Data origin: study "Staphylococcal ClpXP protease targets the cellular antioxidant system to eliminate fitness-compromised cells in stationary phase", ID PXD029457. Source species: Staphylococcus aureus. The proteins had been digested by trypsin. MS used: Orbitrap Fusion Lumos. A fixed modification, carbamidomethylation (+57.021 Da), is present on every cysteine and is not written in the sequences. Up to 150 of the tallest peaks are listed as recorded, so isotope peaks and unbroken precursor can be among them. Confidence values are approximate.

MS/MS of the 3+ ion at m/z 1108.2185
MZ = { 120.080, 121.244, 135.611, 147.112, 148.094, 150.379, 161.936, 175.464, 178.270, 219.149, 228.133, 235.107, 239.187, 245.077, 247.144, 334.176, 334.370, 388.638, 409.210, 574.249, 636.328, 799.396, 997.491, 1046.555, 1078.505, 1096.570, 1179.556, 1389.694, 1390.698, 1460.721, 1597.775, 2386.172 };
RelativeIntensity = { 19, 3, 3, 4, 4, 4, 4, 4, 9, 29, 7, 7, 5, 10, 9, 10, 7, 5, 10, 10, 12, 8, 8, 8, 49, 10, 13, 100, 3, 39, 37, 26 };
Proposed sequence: FVSFDELVSTSDAITIHAPLTPETDNLFDK (very likely, 90%)
Mods: none
Monoisotopic mass: 3321.6293 Da
Bond coverage: 11 of 29
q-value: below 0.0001
Marked peaks:
y1	147.112
y3	409.210
y5	636.328
y9	1078.505
y10	1179.556
y12	1389.694
y13	1460.721
y14	1597.775
y14^2+	799.396
y22	2386.172
b2	247.144
b3	334.176
a2	219.149
internal-NL	228.133
internal-SF	235.107
internal-DE	245.077
Imm-F	120.080
y12 iso1	1390.698